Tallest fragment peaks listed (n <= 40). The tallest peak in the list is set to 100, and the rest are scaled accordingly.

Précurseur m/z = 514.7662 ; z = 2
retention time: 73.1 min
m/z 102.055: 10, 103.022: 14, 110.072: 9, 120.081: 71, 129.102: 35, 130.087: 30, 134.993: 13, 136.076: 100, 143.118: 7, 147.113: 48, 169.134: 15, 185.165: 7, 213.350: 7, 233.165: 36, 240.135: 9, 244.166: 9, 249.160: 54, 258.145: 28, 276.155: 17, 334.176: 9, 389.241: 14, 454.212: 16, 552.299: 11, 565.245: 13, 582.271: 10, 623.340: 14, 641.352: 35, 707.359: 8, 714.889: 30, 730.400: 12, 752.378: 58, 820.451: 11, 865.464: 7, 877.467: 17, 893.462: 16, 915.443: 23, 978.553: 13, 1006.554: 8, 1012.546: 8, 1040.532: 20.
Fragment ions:
  120.081 imm. F
  129.102 y1-H2O
  130.087 y1-NH3
  136.076 imm. Y
  147.113 y1
  249.160 a2
  334.176 b3
  454.212 y4
  565.245 y5-NH3
  582.271 y5
  752.378 y7
  915.443 y8
Top candidate: LYGIQGFCK
Probability correct: 99%
Other possibilities: none close
Monoisotopic mass: 1027.5161 Da
Bond coverage: 6 of 8
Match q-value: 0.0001
Protein match: GrpE protein homolog 1, mitochondrial (Grpel1, Q99LP6)
Location: 101-109
Species: Mus musculus

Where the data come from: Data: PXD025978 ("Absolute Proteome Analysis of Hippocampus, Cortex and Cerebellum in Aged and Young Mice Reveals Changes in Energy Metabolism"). The biological material was derived from Mus musculus. Experimental condition: strain: C57BL/10J; extract: SDS lysate, MED FASP LysC and trypsin digest. Protease for the digest: trypsin. Acquisition: HCD on Q Exactive HF.